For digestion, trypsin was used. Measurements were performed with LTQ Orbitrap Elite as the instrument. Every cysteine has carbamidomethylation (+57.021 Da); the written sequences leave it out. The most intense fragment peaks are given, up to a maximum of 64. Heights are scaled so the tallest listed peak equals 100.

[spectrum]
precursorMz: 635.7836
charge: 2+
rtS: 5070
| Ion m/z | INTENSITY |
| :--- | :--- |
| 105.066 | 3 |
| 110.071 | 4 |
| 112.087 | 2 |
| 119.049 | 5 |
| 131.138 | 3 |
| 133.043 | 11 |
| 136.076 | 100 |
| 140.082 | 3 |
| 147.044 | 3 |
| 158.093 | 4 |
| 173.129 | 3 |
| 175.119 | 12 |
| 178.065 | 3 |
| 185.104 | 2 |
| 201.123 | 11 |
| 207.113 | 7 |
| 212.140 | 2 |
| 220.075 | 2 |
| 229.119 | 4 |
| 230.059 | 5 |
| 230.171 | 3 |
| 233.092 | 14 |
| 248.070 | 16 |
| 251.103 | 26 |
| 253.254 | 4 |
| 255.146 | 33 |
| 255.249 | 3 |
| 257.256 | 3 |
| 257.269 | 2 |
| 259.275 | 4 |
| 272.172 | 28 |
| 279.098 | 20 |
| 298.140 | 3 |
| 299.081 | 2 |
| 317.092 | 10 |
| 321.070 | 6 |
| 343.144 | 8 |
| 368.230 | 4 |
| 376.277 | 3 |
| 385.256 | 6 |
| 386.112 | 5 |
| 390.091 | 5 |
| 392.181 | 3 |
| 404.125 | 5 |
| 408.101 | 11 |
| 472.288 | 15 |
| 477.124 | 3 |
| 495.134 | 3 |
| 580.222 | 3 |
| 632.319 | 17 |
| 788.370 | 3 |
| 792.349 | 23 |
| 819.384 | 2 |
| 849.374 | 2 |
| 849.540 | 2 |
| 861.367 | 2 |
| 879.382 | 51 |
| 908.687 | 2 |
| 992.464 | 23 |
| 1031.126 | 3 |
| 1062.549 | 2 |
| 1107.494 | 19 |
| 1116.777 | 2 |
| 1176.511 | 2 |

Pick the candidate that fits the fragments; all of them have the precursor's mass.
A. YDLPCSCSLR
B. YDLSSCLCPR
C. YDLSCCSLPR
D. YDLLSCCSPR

C, YDLSCCSLPR. How many b and y ions does each candidate match? 6 for A, 8 for B, 11 for C and 7 for D.

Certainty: near certain
Fragment annotation: immonium R-NH3 (112.087); immonium C(cam) (133.043); immonium Y (136.076); y(1)-NH3 (158.093); LS-CO internal (173.129); y(1) (175.119); LS internal (201.123); SC-CO internal (220.075); DL internal (229.119); SC-H2O internal (230.059); SC internal (248.070); a(2) (251.103); y(2)-NH3 (255.146); y(2) (272.172); b(2) (279.098); CC internal (321.070); y(3)-NH3 (368.230); y(3) (385.256); SCC-H2O internal (390.091); b(3) (392.181); SCC internal (408.101); y(4) (472.288); SCCS internal (495.134); y(5) (632.319); y(6) (792.349); y(7)-H2O (861.367); y(7) (879.382); y(8) (992.464); y(9) (1107.494)